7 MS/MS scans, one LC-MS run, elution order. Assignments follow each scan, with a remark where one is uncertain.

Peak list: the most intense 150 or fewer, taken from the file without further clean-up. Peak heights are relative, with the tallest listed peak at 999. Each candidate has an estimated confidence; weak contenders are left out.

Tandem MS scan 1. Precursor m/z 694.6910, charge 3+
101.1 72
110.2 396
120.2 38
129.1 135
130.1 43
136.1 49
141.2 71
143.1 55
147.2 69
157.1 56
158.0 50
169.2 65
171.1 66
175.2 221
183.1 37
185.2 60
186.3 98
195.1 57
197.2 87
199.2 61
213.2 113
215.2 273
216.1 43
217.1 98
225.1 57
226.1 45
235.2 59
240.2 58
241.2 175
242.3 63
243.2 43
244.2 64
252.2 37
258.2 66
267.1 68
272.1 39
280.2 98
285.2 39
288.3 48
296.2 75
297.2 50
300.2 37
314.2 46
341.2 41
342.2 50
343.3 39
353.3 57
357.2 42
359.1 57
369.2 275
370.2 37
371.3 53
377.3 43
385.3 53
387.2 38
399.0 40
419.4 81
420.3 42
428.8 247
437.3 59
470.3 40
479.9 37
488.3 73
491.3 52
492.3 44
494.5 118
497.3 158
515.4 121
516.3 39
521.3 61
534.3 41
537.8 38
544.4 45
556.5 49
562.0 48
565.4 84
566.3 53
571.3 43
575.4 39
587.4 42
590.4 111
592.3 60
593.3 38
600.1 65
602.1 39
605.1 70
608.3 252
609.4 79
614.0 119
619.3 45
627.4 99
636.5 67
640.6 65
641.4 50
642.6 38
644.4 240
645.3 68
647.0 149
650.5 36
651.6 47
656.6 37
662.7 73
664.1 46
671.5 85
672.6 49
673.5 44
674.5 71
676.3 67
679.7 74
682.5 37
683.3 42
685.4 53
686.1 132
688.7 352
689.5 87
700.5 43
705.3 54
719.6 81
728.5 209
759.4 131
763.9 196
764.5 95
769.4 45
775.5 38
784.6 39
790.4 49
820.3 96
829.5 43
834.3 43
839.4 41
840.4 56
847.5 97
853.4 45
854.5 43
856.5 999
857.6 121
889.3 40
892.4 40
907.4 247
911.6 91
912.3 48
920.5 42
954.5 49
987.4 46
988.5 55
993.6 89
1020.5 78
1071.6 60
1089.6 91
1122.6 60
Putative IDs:
1. EIQK[Carbamidomethyl]AYGIEHPDEGVALR: 75%
2. anything else: 25%
Precursor neutral mass: 2081.051 Da
Assignments:
ion	m/z
immonium H	110.2
immonium Y	136.1
y1	175.2
b3^2	186.3
a2	215.2
y2	288.3
b3-H2O	353.3
b3	371.3
y8^2	428.8
y9^2 or y5-H2O	497.3
y5	515.4
y5 13C	516.3
b10^2	614.0
b5	627.4
y6	644.4
y6 13C	645.3
y12^2	647.0
p-H2O^3	688.7
y13-H2O^2 or b12^2	719.6
y13^2	728.5
y7	759.4
y14^2	763.9
b6	790.4
b7-H2O	829.5
b7	847.5
y8	856.5
y8 13C	857.6
y16-H2O^2	911.6
y9	993.6
b9	1089.6
y10	1122.6

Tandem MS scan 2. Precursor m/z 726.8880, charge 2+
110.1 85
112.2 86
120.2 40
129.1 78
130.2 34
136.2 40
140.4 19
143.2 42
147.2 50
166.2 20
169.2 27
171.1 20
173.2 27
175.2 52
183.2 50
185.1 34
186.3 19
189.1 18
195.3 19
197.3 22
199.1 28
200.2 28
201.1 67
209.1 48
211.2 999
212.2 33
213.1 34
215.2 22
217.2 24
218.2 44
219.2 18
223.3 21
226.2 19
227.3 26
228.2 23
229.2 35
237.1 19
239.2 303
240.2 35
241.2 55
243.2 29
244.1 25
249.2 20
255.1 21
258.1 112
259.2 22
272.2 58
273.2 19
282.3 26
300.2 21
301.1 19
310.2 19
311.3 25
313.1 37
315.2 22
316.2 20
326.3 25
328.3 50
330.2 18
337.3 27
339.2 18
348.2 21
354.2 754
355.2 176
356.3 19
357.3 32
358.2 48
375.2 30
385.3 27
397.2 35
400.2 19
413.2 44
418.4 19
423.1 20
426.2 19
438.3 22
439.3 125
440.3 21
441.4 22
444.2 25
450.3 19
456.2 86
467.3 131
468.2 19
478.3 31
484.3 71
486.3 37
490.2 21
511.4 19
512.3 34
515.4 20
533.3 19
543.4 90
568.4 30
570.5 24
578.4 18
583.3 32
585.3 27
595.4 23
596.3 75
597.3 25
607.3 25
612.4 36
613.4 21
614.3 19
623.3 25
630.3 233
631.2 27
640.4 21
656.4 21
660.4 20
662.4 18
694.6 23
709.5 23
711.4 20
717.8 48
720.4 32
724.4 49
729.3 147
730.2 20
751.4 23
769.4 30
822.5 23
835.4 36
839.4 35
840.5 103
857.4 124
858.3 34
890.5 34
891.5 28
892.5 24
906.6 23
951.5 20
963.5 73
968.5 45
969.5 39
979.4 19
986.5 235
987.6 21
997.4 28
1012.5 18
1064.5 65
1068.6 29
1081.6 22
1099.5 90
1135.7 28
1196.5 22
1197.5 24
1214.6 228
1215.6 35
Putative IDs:
1. [Delta:H(2)C(2)]-LVDIEQVSSTHAK: 90%
Modifications: an acetaldehyde adduct on the N-terminus
Calculated mass: 1451.7620 Da
Precursor mass error: -0.4 ppm
Precursor neutral mass: 1451.761 Da
Order not fixed by the main ion series: L1-V2
Assignments:
ion	m/z
immonium H	110.1
a1	112.2
y1	147.2
y2-NH3	201.1
a2	211.2
y2	218.2
b2	239.2
a3	326.3
b3	354.2
y3	355.2
y3 13C	356.3
y4-H2O	438.3
a4	439.3
y4	456.2
b4	467.3
b4 13C	468.2
y5	543.4
a5	568.4
b5	596.3
b5 13C	597.3
y6	630.3
y6 13C	631.2
y7-H2O	711.4
b6	724.4
y7	729.3
y7 13C	730.2
y8-H2O	839.4
y8-NH3	840.5
y8	857.4
y8 13C	858.3
y9-H2O	968.5
y9	986.5
y9 13C	987.6
y10	1099.5
y11-H2O	1196.5
y11	1214.6
y11 13C	1215.6

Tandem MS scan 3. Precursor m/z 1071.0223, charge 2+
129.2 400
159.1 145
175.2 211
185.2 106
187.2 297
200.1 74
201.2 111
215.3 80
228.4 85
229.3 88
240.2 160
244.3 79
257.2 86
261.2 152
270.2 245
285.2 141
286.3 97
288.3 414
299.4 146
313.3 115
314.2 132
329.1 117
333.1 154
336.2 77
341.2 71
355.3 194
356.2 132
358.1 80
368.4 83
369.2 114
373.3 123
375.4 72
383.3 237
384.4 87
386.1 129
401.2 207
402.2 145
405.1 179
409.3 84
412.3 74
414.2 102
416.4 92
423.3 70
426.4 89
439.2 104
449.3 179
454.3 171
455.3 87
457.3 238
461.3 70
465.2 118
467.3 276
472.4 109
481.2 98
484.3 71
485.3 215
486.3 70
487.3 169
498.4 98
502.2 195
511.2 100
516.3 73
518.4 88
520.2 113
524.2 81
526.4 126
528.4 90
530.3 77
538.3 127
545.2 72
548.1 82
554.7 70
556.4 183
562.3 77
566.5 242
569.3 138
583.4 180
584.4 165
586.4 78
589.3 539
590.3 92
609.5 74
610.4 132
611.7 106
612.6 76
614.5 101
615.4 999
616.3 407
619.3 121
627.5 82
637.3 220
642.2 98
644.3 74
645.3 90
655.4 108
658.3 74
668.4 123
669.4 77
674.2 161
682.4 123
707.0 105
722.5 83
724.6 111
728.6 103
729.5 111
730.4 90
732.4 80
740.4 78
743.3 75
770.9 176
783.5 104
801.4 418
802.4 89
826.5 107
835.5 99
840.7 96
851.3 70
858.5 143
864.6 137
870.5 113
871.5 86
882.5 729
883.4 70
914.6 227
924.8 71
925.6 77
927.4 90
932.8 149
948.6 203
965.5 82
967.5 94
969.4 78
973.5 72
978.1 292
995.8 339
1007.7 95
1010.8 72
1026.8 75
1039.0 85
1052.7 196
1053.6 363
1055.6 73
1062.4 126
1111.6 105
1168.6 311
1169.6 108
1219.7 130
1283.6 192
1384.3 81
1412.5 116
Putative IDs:
1. SVTLAEKEN[Deamidated]GYFPDAITER: 98%
Modifications: deamidation on N9
Formula: C94H145N23O34
Calculated mass: 2140.0324 Da
Precursor mass error: -1.1 ppm
Precursor neutral mass: 2140.030 Da
Order not fixed by the main ion series: S1-V2, E6-K7, P13-D14, T17-E18
Assignments:
ion	m/z
a2	159.1
y1	175.2
b2	187.2
b3-H2O	270.2
b3	288.3
a4	373.3
b4-H2O	383.3
b4-H2O 13C	384.4
b4	401.2
y3	405.1
b5-H2O	454.3
b5	472.4
y4	518.4
y9^2	556.4
b6-H2O	583.4
y5	589.3
y5 13C	590.3
y12^2	707.0
b7	729.5
y7-H2O	783.5
y7	801.4
y7 13C	802.4
b8	858.5
y8	948.6
b9	973.5
p-H2O^2	1062.4
y9	1111.6
y10	1168.6
y10 13C	1169.6
y11	1283.6
y12	1412.5

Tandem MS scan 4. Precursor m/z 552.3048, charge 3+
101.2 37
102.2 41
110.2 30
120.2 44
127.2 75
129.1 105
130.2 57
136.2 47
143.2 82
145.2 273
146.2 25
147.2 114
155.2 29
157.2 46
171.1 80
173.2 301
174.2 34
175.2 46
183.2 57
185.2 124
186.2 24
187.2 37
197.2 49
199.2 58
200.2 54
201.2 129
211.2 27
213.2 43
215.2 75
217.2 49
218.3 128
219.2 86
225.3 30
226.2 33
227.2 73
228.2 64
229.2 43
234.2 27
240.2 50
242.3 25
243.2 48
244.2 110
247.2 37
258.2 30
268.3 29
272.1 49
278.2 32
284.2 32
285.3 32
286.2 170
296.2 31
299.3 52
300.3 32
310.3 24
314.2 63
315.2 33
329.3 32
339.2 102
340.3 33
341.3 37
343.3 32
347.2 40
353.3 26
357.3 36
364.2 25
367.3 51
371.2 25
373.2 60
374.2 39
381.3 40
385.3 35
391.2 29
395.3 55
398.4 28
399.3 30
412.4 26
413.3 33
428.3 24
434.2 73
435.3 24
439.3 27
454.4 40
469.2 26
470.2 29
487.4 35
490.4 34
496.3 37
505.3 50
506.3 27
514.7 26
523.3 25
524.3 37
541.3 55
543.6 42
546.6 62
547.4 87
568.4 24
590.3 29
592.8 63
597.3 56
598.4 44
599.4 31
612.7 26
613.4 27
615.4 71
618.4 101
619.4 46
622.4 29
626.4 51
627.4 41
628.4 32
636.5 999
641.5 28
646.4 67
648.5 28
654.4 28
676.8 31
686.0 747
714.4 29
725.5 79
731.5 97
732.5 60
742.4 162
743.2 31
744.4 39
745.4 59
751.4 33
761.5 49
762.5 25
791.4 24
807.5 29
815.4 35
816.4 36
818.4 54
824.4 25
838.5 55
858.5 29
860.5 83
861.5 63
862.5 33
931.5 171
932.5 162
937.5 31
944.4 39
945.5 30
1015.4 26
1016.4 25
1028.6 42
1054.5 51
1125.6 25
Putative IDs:
1. QVIGQTPAVDN[Deamidated]SALIK: 55%
2. anything else: 45%
Precursor neutral mass: 1653.893 Da
Assignments:
ion	m/z
y1-H2O	129.1
y1	147.2
b3^2	171.1
b3	341.3
y3	373.2
y6	646.4
y7	761.5
y7 13C	762.5
y8	860.5
y9	931.5
y10	1028.6

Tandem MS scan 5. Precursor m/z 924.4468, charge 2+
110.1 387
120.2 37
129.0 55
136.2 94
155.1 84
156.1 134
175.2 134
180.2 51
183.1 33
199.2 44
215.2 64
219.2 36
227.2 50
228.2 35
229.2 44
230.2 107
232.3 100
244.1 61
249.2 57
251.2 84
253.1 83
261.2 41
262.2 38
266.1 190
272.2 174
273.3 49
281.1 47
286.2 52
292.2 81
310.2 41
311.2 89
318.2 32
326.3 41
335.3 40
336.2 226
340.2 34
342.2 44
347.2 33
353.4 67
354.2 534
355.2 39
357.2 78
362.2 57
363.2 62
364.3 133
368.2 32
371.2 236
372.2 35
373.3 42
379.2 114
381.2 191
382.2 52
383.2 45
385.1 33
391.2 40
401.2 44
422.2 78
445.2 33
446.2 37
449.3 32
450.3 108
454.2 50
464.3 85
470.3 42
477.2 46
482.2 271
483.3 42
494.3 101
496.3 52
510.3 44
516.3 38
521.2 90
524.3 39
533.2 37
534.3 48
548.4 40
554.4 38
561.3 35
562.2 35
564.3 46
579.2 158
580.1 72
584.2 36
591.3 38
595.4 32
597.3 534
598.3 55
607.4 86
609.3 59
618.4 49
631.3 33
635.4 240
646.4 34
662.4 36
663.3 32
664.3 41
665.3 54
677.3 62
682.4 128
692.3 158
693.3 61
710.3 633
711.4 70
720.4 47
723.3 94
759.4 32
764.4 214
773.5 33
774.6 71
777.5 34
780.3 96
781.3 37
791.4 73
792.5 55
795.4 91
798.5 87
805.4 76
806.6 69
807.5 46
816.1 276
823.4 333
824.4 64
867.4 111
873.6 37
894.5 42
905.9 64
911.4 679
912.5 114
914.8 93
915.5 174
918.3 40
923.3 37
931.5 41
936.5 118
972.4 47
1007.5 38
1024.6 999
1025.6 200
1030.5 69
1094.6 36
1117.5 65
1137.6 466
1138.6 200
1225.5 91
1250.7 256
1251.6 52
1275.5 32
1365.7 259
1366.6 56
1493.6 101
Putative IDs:
1. TDHQDLIIFENAAFGR selected as M+1: 90%
Modifications: none
Formula: C82H123N23O26
Calculated mass: 1845.9010 Da
Precursor neutral mass: 1846.879 Da (M+1 peak)
Order not fixed by the main ion series: T1-D2
Assignments:
ion	m/z
immonium H	110.1
immonium F	120.2
y1	175.2
y2	232.3
b3-H2O	336.2
b3	354.2
b3 13C	355.2
y3-NH3	362.2
y3	379.2
y4	450.3
a4	454.2
b4-H2O	464.3
b4	482.2
b4 13C	483.3
y5	521.2
b5-H2O	579.2
b5	597.3
b5 13C	598.3
y6	635.4
a6	682.4
b6-H2O	692.3
b6	710.3
b6 13C	711.4
y7	764.4
a7	795.4
b7-H2O	805.4
y14^2	816.1
b7	823.4
b7 13C	824.4
y8-NH3	894.5
y8	911.4
y8 13C	912.5
p-H2O^2	914.8
b8	936.5
y9-NH3	1007.5
y9	1024.6
y9 13C	1025.6
y10	1137.6
y10 13C	1138.6
y11	1250.7
y11 13C	1251.6
y12	1365.7
y12 13C	1366.6
y13	1493.6

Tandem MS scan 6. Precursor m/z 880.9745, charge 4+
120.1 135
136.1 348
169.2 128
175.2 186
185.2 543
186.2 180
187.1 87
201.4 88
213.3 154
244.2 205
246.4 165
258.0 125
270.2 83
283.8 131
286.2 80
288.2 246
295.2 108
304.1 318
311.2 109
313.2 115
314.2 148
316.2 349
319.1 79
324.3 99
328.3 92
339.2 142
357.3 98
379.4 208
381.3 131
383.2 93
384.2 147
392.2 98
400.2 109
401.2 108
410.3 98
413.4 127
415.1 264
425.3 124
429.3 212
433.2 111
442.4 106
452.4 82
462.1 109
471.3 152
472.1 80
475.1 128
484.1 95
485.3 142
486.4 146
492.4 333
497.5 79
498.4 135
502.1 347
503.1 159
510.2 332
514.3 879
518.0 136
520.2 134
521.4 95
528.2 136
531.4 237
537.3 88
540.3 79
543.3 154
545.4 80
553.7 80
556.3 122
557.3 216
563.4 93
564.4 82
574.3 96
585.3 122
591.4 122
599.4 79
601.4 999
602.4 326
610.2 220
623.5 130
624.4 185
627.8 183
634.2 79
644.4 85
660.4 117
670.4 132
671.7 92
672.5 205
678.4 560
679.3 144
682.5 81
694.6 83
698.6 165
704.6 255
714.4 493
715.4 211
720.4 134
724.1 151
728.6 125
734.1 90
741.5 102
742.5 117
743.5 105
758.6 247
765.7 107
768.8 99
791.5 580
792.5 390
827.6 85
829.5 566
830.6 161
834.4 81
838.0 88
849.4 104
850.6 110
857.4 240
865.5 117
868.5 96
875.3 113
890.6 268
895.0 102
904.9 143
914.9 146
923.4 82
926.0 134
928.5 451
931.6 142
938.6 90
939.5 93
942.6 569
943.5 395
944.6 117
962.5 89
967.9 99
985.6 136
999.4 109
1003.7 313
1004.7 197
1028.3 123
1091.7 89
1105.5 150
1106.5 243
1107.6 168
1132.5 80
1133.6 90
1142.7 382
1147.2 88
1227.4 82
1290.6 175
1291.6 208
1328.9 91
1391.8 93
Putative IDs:
1. [Acetyl]-DLISILAGIFAAQTGHLVLSTLHSNSAFSIPER: 35%
2. anything else: 65%
Precursor neutral mass: 3519.869 Da
Assignments:
ion	m/z
immonium F	120.1
y1	175.2
y2-H2O	286.2
y2	304.1
b3	384.2
b4	471.3
y4-NH3	497.5
y4	514.3
y5	601.4
y5 13C	602.4
b9	938.6
y27^3	942.6

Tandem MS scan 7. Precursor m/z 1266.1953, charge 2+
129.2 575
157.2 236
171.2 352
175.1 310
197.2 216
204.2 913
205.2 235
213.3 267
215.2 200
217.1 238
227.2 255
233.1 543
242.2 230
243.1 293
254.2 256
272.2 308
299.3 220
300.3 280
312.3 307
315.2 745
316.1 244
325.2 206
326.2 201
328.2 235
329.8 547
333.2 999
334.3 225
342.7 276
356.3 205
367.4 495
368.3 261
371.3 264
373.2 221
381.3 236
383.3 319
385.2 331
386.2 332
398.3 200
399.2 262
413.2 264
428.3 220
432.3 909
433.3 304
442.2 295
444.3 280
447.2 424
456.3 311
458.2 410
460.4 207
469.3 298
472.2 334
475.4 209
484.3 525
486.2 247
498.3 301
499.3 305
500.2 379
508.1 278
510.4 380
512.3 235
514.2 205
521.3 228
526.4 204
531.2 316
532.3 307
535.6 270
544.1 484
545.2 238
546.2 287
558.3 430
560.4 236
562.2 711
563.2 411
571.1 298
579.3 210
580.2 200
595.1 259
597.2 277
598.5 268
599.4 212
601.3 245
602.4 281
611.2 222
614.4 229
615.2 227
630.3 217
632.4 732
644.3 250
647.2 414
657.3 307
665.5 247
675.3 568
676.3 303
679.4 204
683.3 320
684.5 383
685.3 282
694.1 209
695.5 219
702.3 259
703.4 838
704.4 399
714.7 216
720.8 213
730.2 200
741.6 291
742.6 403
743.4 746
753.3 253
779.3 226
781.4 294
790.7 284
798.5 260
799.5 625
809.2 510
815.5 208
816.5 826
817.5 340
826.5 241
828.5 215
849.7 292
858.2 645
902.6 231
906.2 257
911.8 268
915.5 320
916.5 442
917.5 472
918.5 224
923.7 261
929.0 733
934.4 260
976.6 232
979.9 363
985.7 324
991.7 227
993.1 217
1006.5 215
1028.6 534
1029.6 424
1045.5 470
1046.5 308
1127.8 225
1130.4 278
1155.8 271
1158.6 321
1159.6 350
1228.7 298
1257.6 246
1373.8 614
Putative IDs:
1. TMVDDLKNQLGSTVIVLATVVEGK selected as M+1: 99%
Modifications: none
Formula: C110H192N28O37S
Calculated mass: 2529.3724 Da
Precursor neutral mass: 2530.376 Da (M+1 peak)
Order not fixed by the main ion series: T1-M2, V3-D4, K7-N8, G11-S12, G23-K24
Assignments:
ion	m/z
y2	204.2
b2-H2O	215.2
b2	233.1
y3	333.2
y4	432.3
y4 13C	433.3
b4	447.2
y5	531.2
b5	562.2
y6-H2O	614.4
y6	632.4
b6-H2O	657.3
b6	675.3
b6 13C	676.3
y7	703.4
y7 13C	704.4
y8	816.5
y8 13C	817.5
y9	915.5
b8	917.5
b8 13C	918.5
y10	1028.6
y10 13C	1029.6
b9	1045.5
b9 13C	1046.5
y11	1127.8
b10	1158.6
y12	1228.7

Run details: The biological source of the sample is Salmonella phage SPN3US. Proteins were digested with trypsin. Data were collected on Orbitrap Fusion Lumos. MS2 resolution: low (0.5 m/z tolerance).